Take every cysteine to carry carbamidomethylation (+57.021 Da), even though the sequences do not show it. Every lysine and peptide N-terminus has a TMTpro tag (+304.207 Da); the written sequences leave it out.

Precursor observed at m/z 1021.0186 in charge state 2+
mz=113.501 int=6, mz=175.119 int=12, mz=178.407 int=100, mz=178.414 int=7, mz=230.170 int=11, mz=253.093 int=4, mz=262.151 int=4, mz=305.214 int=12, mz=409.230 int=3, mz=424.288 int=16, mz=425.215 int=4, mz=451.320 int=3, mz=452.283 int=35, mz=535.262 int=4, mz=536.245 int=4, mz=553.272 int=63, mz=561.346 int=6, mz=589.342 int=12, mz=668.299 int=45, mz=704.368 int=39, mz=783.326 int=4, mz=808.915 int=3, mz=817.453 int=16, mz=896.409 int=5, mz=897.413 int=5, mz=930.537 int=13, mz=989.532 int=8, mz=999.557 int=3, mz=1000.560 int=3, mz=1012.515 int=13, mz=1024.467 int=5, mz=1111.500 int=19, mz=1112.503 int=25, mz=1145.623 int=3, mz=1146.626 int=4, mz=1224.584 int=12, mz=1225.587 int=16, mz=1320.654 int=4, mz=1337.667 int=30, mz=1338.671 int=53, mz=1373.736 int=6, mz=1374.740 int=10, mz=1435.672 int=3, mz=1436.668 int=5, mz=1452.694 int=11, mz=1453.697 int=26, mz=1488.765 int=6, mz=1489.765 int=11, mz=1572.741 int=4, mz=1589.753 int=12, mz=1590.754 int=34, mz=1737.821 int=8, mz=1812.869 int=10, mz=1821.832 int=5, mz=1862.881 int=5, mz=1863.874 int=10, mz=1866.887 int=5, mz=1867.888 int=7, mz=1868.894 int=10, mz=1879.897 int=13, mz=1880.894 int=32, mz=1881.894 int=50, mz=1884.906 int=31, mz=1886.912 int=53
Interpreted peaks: 175.119 is y1 | 253.093 is int. HD | 262.151 is y2 | 305.214 is tag ion | 424.288 is a1 | 425.215 is y3 | 452.283 is b1 | 535.262 is y4-H2O | 536.245 is y4-NH3 | 553.272 is y4 | 561.346 is a2 | 589.342 is b2 | 668.299 is y5 | 704.368 is b3 | 783.326 is y6 | 808.915 is b11^2 | 817.453 is b4 | 896.409 is y7 | 897.413 is y7 13C | 930.537 is b5 | 999.557 is b6-H2O | 1000.560 is b6-H2O 13C | 1024.467 is y8 | 1111.500 is y9 | 1112.503 is y9 13C | 1145.623 is b7 | 1146.626 is b7 13C | 1224.584 is y10 | 1225.587 is y10 13C | 1337.667 is y11 | 1373.736 is b9 | 1435.672 is y12-NH3 | 1436.668 is y12-NH3 13C | 1452.694 is y12 | 1488.765 is b10 | 1572.741 is y13-NH3 | 1589.753 is y13
Call: FHDLLSQLDDQYSR (99%)
PTMs: only the fixed ones; Elemental formula: C84[13C]7H138N22[15N]2O29; Monoisotopic mass: 2040.0237 Da; Precursor error: -0.5 ppm; Intensity explained: 47%; Source protein: Signal transducer and activator of transcription 1-alpha/beta (STAT1, P42224); Species: Homo sapiens; Stretches of unproven order: none

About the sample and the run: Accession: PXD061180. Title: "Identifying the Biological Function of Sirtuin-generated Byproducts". Source organism: Homo sapiens. Protease: trypsin. The fragmentation method was HCD, and the measurements were made on Orbitrap Fusion Lumos.